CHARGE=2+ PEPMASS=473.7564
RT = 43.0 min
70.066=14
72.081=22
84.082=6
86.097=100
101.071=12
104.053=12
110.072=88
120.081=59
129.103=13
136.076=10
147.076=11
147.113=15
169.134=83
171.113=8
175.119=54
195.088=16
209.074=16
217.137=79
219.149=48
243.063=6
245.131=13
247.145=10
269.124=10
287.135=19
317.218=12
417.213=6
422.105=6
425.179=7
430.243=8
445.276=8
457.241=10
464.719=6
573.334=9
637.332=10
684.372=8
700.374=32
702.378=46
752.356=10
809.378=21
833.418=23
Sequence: LMEQQGIK
How sure: 0.99
Calculated monoisotopic mass: 945.4954 Da; Explained intensity: 38%; Cleavages seen: 6 of 7; Protein: Chemotaxis protein methyltransferase 1 (cheR1, O87131); Location: 38-45; Taxon: Pseudomonas aeruginosa; Observed mass: 945.498 Da; Residues whose order the peaks leave open: G6-I7
Assigned peaks: 84.082: imm K-NH3; 86.097: imm L/I; 101.071: imm Q; 104.053: imm M; 129.103: y1-H2O; 147.113: y1; 217.137: a2; 245.131: b2; 317.218: y3; 417.213: y7²⁺; 445.276: y4; 573.334: y5; 684.372: y6-H2O; 702.378: y6; 833.418: y7

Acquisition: The material is from Pseudomonas aeruginosa PAO1. Sample conditions: strain: PAO1; material: cell lysate; medium: iron-starvation medium. The protease here was trypsin. Analysis was carried out on Q Exactive.